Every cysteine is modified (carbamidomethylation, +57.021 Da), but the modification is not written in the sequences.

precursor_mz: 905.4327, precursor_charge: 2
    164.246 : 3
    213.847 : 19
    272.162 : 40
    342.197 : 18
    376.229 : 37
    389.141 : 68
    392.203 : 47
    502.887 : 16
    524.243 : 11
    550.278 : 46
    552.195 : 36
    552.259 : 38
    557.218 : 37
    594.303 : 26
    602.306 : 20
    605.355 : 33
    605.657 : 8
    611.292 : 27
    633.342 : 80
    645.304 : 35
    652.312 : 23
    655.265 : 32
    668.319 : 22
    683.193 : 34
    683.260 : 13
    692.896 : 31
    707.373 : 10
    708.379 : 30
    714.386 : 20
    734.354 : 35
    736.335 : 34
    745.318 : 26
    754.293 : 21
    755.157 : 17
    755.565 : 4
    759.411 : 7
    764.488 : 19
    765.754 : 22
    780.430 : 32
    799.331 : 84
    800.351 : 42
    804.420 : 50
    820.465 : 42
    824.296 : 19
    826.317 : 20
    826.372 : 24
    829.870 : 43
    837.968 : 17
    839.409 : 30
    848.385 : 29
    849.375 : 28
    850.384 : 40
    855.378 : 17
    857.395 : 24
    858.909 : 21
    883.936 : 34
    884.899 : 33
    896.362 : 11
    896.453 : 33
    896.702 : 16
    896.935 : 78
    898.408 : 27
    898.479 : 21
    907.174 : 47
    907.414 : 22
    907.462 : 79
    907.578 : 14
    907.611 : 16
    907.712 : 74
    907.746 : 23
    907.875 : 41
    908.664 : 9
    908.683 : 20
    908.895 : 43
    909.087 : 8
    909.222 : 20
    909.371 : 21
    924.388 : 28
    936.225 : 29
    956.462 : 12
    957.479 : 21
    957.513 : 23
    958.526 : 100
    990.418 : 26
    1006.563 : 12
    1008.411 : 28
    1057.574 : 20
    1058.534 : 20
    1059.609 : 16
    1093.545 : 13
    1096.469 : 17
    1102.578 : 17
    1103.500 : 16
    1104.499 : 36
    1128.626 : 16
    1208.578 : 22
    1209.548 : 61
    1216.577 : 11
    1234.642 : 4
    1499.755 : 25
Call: SDVEDHAVHLLFSANR
How sure: 90%
Mods: none
Calculated mass: 1808.8806 Da
Matched intensity: 15%
Bond coverage: 7 of 15
Order not fixed by the main ion series: S1-D2, V3-H6, F12-R16
Annotation: y(5) = 594.303, y(6) = 707.373, y(7) = 820.465, y(8) = 957.513, y(14) 2+ = 804.420, b(6) = 683.260, b(7) = 754.293, b(9) = 990.418, b(10) = 1103.500, b(10) 2+ = 552.259, b(11) = 1216.577, a(6) = 655.265, parent-H2O 2+ = 896.453, parent-NH3 2+ = 896.935

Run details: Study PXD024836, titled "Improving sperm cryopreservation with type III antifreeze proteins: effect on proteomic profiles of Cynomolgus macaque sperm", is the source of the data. The study asks how antifreeze protein III (AFP III) protects cynomolgus macaque sperm during cryopreservation. Sperm proteomes of three groups were compared: fresh sperm, sperm frozen-thawed without AFP III, and sperm frozen-thawed with 0.1 µg/ml AFP III. Experimental condition: organism: Macaca fascicularis; material: sperm. Digestion was done with trypsin. Acquisition instrument: timsTOF Pro.